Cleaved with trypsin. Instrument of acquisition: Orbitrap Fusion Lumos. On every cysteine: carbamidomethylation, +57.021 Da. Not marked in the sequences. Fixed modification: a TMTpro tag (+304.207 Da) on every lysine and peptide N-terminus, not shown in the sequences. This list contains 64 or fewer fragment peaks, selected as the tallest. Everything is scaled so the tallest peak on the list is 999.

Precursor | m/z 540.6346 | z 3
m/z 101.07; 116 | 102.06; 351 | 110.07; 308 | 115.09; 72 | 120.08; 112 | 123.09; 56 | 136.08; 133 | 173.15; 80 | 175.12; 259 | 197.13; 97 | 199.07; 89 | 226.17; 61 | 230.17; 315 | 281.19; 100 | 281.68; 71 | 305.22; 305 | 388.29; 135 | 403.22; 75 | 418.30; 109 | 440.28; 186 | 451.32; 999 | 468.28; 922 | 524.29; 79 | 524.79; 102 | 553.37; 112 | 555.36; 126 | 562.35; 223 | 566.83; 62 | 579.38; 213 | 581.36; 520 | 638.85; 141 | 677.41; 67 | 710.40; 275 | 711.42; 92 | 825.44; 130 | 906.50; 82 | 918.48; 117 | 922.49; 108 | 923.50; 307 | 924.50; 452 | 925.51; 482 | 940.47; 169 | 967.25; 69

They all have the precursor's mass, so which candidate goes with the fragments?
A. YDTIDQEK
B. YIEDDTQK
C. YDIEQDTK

YIEDDTQK, listed as B.

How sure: confident, 99%
Peak labels: {"451.32": "y1 +K", "226.17": "y1²⁺", "579.38": "y2 +Q", "468.28": "b1 +Y", "581.36": "b2 +I", "710.40": "b3 +E", "825.44": "b4 +D", "940.47": "b5 +D", "562.35": "y2-NH3", "281.68": "y2-NH3²⁺", "440.28": "a1", "553.37": "a2", "101.07": "imm Q", "102.06": "imm E", "136.08": "imm Y", "305.22": "whole tag"}